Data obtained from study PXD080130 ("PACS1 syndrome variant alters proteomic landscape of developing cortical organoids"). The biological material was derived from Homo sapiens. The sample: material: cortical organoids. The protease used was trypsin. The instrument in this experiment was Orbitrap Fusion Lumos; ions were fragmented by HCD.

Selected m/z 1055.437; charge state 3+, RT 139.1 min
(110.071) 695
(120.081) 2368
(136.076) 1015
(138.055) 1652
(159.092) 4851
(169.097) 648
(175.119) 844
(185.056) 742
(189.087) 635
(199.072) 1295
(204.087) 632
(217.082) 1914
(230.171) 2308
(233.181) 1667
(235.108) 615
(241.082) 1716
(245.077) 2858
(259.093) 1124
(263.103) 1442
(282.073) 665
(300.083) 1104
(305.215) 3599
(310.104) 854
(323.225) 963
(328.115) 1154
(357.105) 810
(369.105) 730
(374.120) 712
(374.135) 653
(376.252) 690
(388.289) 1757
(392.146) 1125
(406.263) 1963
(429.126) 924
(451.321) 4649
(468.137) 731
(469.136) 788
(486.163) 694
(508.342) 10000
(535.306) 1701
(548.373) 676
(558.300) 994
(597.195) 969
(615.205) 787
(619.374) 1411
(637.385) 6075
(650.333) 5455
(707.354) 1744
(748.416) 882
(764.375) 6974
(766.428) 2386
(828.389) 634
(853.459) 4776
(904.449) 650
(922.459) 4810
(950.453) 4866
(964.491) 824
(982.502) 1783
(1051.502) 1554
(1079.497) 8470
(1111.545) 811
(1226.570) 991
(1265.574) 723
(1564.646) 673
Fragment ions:
| m/z | ion |
|---|---|
| 120.081 | imm. F |
| 159.092 | imm. W |
| 189.087 | int. ES-CO |
| 199.072 | int. ES-H2O |
| 217.082 | int. ES |
| 235.108 | int. FD-CO |
| 241.082 | int. EE-H2O |
| 245.077 | int. ED |
| 259.093 | int. EE |
| 263.103 | int. FD |
| 305.215 | cleaved tag |
| 374.120 | int. DEE |
| 374.135 | int. DEF-H2O |
| 392.146 | int. DEF |
| 406.263 | b1 |
| 451.321 | y1 |
| 508.342 | y2 |
| 535.306 | b2 |
| 619.374 | y3-H2O |
| 637.385 | y3 |
| 650.333 | b3 |
| 707.354 | b4 |
| 748.416 | y4-H2O |
| 764.375 | b5 |
| 766.428 | y4 |
| 853.459 | y5 |
| 922.459 | a6 |
| 950.453 | b6 |
| 964.491 | y6-H2O |
| 982.502 | y6 |
| 1051.502 | a7 |
| 1079.497 | b7 |
| 1111.545 | y7 |
| 1226.570 | y8 |
| 1265.574 | b8 |
| 1564.646 | b11-H3PO4 |
Leading candidate: (+304.21)-TEDGGWEWS(+79.97)DDEFDEESEEGK(+304.21)
Certainty: confident, 99%
Molecular formula: C120[13C]14H189N26[15N]4O56P
Calculated mass: 3163.2952 Da
Cleavages seen: 16 of 20
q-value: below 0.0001
Protein: Serine/threonine-protein kinase OSR1 (OXSR1, O95747)
Location: 331-351
Organism: Homo sapiens
Precursor neutral mass: 3163.289 Da